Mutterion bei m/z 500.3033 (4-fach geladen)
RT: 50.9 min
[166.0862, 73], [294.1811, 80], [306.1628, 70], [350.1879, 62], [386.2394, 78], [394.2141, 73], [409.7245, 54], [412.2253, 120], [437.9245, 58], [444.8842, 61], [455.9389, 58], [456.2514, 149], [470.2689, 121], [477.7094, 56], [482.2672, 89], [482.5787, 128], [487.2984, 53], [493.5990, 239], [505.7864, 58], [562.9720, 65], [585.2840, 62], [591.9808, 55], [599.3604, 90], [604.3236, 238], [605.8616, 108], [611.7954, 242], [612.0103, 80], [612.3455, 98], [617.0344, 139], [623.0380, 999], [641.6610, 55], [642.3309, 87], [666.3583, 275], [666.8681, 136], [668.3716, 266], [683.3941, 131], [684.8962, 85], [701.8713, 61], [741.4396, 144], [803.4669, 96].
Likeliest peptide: AAVKAKLTEQGITGIKSVAL 60%; alternatively LAAVKAKLTEQGITGIKSVA 25%
More than one sequence is compatible with the scan.
Observed mass: 1997.184 Da
Explained peaks for the leading candidate:
[166.0862, 73] ?, [294.1811, 80] ?, [306.1628, 70] ?, [350.1879, 62] ?, [386.2394, 78] internal-GIKS, [394.2141, 73] ?, [409.7245, 54] ?, [412.2253, 120] ?, [437.9245, 58] b13+++, [444.8842, 61] ?, [455.9389, 58] ?, [456.2514, 149] ?, [470.2689, 121] ?, [477.7094, 56] ?, [482.2672, 89] ?, [482.5787, 128] ?, [487.2984, 53] ?, [493.5990, 239] ?, [505.7864, 58] ?, [562.9720, 65] ?, [585.2840, 62] ?, [591.9808, 55] ?, [599.3604, 90] b18+++, [604.3236, 238] ?, [605.8616, 108] b12++, [611.7954, 242] ?, [612.0103, 80] ?, [612.3455, 98] ?, [617.0344, 139] ?, [623.0380, 999] b19+++, [641.6610, 55] ?, [642.3309, 87] ?, [666.3583, 275] ?, [666.8681, 136] ?, [668.3716, 266] ?, [683.3941, 131] ?, [684.8962, 85] b14++, [701.8713, 61] ?, [741.4396, 144] b15++, [803.4669, 96] ?.

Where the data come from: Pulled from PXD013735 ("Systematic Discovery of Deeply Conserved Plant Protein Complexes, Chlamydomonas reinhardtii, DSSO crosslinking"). The biological material was derived from Chlamydomonas reinhardtii. Sample conditions: run type: fraction series; strain: UTEX 90; material: whole-cell native extract; treatment: DSSO crosslinking (0.5 mM, 1 hour); extract: size exclusion chromatography fraction of native extract; fraction: SEC fraction 19. Proteolysis: chymotrypsin. Peptides were fragmented with CID and the spectra were recorded on Orbitrap Fusion Lumos.